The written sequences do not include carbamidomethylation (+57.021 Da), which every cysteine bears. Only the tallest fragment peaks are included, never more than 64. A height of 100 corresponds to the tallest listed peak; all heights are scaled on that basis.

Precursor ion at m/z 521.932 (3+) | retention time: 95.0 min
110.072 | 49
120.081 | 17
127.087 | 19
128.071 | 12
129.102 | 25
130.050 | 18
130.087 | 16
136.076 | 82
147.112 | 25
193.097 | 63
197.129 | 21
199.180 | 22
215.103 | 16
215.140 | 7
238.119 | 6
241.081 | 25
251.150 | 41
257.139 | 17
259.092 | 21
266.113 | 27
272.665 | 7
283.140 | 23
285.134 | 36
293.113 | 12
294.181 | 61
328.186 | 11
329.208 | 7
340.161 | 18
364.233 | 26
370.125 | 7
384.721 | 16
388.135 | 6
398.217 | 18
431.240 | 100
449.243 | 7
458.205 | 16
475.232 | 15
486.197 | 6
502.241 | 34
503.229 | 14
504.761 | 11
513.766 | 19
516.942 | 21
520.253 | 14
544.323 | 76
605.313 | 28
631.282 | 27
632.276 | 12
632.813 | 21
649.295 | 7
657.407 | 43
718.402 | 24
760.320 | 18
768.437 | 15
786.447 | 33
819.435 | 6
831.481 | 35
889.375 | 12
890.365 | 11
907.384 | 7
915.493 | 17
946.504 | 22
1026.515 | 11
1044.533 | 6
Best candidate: (carb)-QKGYEEEIIHFK, confident
Modified residues: carbamylation on the N-terminus; Calculated mass: 1562.7729 Da; Bonds covered: 9 of 11; Precursor neutral mass: 1562.774 Da
Matched peaks:
immonium H	110.072
immonium F	120.081
y_1-H2O	129.102
y_1-NH3	130.087
immonium Y	136.076
y_1	147.112
internal EE-H2O	241.081
internal IH	251.150
internal HF-CO	257.139
internal EE	259.092
y_4²⁺	272.665
b_2-NH3	283.140
internal HF	285.134
internal YE	293.113
y_2	294.181
y_5²⁺	329.208
b_3-NH3	340.161
internal IIH	364.233
internal EEE-H2O	370.125
y_6-H2O²⁺	384.721
internal EEE	388.135
internal IHF	398.217
y_3	431.240
y_7-H2O²⁺	449.243
b_4-H2O	502.241
b_4-NH3	503.229
y_8-H2O²⁺	513.766
b_4	520.253
y_4	544.323
b_5-H2O	631.282
y_10²⁺	632.813
b_5	649.295
y_5	657.407
b_6-H2O	760.320
y_6-H2O	768.437
y_6	786.447
b_7-H2O	889.375
b_7	907.384
y_7	915.493
y_8-H2O	1026.515
y_8	1044.533

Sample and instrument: Organism: Homo sapiens. Recorded for this sample: strain: LoVo. The enzyme used for digestion was trypsin. Fragmentation used: HCD.